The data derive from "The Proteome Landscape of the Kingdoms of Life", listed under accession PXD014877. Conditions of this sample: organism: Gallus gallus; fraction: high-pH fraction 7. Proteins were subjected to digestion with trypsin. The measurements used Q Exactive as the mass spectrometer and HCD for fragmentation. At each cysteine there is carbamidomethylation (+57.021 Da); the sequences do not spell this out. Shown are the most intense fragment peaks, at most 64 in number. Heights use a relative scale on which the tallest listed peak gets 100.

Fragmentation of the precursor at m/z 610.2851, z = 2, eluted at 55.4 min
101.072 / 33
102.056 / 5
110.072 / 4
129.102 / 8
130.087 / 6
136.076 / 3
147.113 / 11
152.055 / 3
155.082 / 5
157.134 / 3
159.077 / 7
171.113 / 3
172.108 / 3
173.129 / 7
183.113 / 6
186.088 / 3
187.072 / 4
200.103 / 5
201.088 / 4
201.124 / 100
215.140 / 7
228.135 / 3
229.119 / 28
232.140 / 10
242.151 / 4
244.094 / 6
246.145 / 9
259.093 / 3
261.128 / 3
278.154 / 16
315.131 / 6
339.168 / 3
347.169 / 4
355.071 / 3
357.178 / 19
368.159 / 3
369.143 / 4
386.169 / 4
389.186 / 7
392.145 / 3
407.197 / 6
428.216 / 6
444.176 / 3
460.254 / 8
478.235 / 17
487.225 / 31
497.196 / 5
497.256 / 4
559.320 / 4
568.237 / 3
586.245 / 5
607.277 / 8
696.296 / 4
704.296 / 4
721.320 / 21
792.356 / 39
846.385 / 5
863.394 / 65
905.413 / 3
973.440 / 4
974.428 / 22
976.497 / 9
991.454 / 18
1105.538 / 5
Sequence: DLQAANEAEMK
Posterior probability: 0.99
Modifications: none
Chemical formula: C49H82N14O20S
Calculated monoisotopic mass: 1218.5551 Da
Bond coverage: 9 of 10
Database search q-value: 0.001
Order not shown by the fragments: D1-L2
Peak identities:
mz,ion
147.11,y1 +K
278.15,y2 +M
407.20,y3 +E
478.24,y4 +A
607.28,y5 +E
721.32,y6 +N
792.36,y7 +A
863.39,y8 +A
991.45,y9 +Q
229.12,b2 +DL
357.18,b3 +Q
428.22,b4 +A
129.10,y1-H2O
130.09,y1-NH3
261.13,y2-NH3
389.19,y3-H2O
704.30,y6-NH3
973.44,y9-H2O
974.43,y9-NH3
487.23,y9-H2O++
339.17,b3-H2O
201.12,a2
172.11,internal QA-CO
186.09,internal AN
200.10,internal QA
201.09,internal EA
242.15,internal LQ
244.09,internal NE
315.13,internal ANE
386.17,internal AANE
444.18,internal NEAE
101.07,Imm-Q
102.06,Imm-E